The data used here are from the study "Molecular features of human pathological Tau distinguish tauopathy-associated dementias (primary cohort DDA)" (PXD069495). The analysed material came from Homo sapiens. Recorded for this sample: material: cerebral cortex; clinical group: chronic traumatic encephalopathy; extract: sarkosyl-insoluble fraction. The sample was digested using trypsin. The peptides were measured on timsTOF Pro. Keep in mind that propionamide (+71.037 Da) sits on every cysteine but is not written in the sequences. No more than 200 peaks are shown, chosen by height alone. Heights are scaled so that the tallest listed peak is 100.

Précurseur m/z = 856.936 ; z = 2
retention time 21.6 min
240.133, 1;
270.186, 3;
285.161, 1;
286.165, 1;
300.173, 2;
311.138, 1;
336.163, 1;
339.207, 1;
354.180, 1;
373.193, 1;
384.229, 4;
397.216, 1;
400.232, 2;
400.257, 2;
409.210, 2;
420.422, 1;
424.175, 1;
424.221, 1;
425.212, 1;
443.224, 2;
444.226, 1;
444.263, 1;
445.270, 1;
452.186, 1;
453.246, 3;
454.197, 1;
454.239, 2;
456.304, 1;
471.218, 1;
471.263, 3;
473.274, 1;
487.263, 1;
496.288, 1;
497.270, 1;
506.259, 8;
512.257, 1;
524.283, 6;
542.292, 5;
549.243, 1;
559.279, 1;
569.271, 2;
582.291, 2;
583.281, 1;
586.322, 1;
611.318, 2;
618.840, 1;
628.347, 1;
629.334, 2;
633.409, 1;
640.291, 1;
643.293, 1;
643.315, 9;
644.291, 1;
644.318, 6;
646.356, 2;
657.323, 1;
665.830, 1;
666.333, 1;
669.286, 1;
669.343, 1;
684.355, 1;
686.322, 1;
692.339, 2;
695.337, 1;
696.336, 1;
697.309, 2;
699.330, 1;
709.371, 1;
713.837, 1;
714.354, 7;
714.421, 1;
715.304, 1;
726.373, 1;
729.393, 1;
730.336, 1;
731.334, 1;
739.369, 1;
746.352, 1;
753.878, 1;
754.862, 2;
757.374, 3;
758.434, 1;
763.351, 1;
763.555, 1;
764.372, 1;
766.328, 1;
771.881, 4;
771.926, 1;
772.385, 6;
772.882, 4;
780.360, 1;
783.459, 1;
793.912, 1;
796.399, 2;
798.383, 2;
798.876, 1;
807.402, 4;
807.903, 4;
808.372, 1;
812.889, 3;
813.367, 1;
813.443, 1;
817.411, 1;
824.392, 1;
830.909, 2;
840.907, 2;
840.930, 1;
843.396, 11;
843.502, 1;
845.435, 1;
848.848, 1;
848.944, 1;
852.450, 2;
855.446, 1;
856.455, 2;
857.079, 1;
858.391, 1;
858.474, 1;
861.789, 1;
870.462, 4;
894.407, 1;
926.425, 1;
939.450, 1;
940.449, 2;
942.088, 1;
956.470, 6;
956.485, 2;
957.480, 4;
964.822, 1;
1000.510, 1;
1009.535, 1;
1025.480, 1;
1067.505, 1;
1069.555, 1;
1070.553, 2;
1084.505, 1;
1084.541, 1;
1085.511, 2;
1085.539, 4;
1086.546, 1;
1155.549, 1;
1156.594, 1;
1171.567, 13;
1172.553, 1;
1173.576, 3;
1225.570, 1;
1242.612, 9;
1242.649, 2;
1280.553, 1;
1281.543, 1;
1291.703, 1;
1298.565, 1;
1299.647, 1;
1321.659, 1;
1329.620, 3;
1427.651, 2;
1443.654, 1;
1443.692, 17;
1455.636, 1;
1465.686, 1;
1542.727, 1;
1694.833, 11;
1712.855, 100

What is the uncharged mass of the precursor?
With 1.00728 as the proton mass, (m/z − 1.00728) × 2 = 1711.857 Da.

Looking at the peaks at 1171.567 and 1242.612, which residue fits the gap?
The step is 71.045; alanine (A) has residue mass 71.037 and matches it.

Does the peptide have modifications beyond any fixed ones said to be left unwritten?
No, none to report.

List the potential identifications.
1) VAVNSASQLEAHNSGTK: 99%

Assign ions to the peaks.
| m/z | ion |
|---|---|
| 506.259 | y5 |
| 643.315 | y6 |
| 714.354 | y7 |
| 843.396 | y8 |
| 956.485 | y9 |
| 1084.541 | y10 |
| 1171.567 | y11 |
| 1242.612 | y12 |
| 1329.620 | y13 |
| 1443.692 | y14 |
| 1542.727 | y15 |
| 771.881 | y15++ |
| 807.402 | y16++ |
| 270.186 | b3 |
| 384.229 | b4 |
| 471.263 | b5 |
| 542.292 | b6 |
| 629.334 | b7 |
| 757.374 | b8 |
| 870.462 | b9 |
| 1070.553 | b11 |
| 1321.659 | b13 |
| 1465.686 | b15 |
| 696.336 | y7-H2O |
| 939.450 | y9-NH3 |
| 1067.505 | y10-NH3 |
| 1225.570 | y12-NH3 |
| 713.837 | y14-NH3++ |
| 798.383 | y16-H2O++ |
| 453.246 | b5-H2O |
| 454.239 | b5-NH3 |
| 524.283 | b6-H2O |
| 611.318 | b7-H2O |
| 739.369 | b8-H2O |
| 852.450 | b9-H2O |
| 729.393 | a8 |
| 1712.855 | precursor |
| 644.318 | y6 isotope |
| 772.385 | y15++ isotope |
| 772.882 | y15++ 2nd isotope |
| 807.903 | y16++ isotope |